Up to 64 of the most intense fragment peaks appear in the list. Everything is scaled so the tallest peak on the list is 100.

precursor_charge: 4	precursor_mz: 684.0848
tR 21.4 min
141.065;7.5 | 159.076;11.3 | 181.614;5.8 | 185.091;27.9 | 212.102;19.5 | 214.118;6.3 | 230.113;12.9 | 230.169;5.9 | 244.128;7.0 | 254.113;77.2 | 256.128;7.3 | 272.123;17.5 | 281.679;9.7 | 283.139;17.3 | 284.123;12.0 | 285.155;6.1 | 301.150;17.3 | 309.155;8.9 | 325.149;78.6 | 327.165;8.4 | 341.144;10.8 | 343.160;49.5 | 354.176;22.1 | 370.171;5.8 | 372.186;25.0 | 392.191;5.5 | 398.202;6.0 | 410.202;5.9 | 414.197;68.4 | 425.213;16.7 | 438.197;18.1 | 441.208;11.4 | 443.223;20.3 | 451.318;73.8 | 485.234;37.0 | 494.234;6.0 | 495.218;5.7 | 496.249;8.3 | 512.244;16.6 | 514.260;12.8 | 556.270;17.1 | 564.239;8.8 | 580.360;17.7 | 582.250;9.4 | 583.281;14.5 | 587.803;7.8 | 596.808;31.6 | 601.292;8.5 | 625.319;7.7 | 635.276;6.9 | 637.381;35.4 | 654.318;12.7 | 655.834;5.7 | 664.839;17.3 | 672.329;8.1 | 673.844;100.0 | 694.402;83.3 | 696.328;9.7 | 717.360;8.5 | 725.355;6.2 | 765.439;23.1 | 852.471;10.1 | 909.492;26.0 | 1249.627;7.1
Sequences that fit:
#1 (ac)-AASAAAASAAAASAASGSPGPGEGSAGGEK(tmtpro): 0.99
Mods: acetylation on the N-terminus and a TMTpro tag on K30
Bonds covered: 17 of 29
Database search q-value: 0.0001
Protein: Transcription intermediary factor 1-beta (TRIM28, Q13263)
Position in protein: 2-31
Neutral mass: 2732.310 Da
Residues the ladder does not order: A1-A2, S8-G17, P21-E23
What each peak is:
141.065;7.5 = internal AS-H2O | 159.076;11.3 = internal AS | 181.614;5.8 = unassigned | 185.091;27.9 = b2 | 212.102;19.5 = internal GPG | 214.118;6.3 = internal AAA | 230.113;12.9 = internal ASA | 230.169;5.9 = unassigned | 244.128;7.0 = a3 | 254.113;77.2 = b3-H2O | 256.128;7.3 = unassigned | 272.123;17.5 = b3 | 281.679;9.7 = y2-H2O^2 | 283.139;17.3 = unassigned | 284.123;12.0 = internal PGE | 285.155;6.1 = internal AAAA | 301.150;17.3 = internal ASAA | 309.155;8.9 = internal PGPG | 325.149;78.6 = b4-H2O | 327.165;8.4 = unassigned | 341.144;10.8 = internal GPGE | 343.160;49.5 = b4 | 354.176;22.1 = unassigned | 370.171;5.8 = unassigned | 372.186;25.0 = unassigned | 392.191;5.5 = unassigned | 398.202;6.0 = unassigned | 410.202;5.9 = unassigned | 414.197;68.4 = b5 | 425.213;16.7 = unassigned | 438.197;18.1 = internal PGPGE | 441.208;11.4 = unassigned | 443.223;20.3 = unassigned | 451.318;73.8 = y1 | 485.234;37.0 = b6 | 494.234;6.0 = unassigned | 495.218;5.7 = internal PGPGEG | 496.249;8.3 = unassigned | 512.244;16.6 = unassigned | 514.260;12.8 = unassigned | 556.270;17.1 = b7 | 564.239;8.8 = unassigned | 580.360;17.7 = y2 | 582.250;9.4 = unassigned | 583.281;14.5 = unassigned | 587.803;7.8 = y10-H2O^2 | 596.808;31.6 = y10^2 | 601.292;8.5 = unassigned | 625.319;7.7 = y11^2 | 635.276;6.9 = unassigned | 637.381;35.4 = y3 | 654.318;12.7 = unassigned | 655.834;5.7 = unassigned | 664.839;17.3 = y12-H2O^2 | 672.329;8.1 = unassigned | 673.844;100.0 = y12^2 | 694.402;83.3 = y4 | 696.328;9.7 = b9-H2O | 717.360;8.5 = y13^2 | 725.355;6.2 = unassigned | 765.439;23.1 = y5 | 852.471;10.1 = y6 | 909.492;26.0 = y7 | 1249.627;7.1 = y11

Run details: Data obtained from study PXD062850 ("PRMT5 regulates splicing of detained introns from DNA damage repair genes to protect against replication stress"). The sample analysed here came from Homo sapiens. Sample conditions: material: Merkel cell carcinoma cells. Peptides were produced with trypsin as the protease. Spectra were acquired by HCD fragmentation; the instrument was Orbitrap Eclipse.